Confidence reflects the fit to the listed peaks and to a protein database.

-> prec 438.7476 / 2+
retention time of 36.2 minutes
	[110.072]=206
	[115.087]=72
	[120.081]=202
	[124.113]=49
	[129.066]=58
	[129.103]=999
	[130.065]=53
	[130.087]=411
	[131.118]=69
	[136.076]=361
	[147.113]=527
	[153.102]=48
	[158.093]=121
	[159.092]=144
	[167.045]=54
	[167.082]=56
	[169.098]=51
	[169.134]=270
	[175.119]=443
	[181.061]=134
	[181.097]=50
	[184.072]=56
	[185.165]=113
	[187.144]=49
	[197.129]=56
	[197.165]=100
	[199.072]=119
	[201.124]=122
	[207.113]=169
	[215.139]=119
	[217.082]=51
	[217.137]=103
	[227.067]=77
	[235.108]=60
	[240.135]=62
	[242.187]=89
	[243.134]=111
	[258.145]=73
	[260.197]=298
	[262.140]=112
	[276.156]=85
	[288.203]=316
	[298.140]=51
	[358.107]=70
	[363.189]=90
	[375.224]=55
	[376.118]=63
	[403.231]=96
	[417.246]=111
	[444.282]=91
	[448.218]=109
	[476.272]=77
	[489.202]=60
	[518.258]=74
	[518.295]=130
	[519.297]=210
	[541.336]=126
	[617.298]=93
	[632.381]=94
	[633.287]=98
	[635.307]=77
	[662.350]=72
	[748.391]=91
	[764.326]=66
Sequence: KLMEVEK
P(correct): 65%
Other contenders: KLEMDLK (10%); other (25%)
Measured neutral mass: 875.481 Da
Marked peaks (top candidate): y1-H2O = 129.103, y1-NH3 = 130.087, y1 = 147.113, b2 = 242.187, y2-H2O = 258.145, y2 = 276.156, y3 = 375.224, y5-H2O = 617.298, y5 = 635.307, y6 = 748.391

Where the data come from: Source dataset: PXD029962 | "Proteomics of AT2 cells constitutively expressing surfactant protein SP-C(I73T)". The sample material stems from Mus musculus. Experimental condition: strain: C57BL/6J; material: isolated lung alveolar type 2 cells; genotype: Sftpc I73T knock-in (I73T/CreERT). Digestion: trypsin. Tandem mass spectra were obtained on Q Exactive HF by means of HCD fragmentation.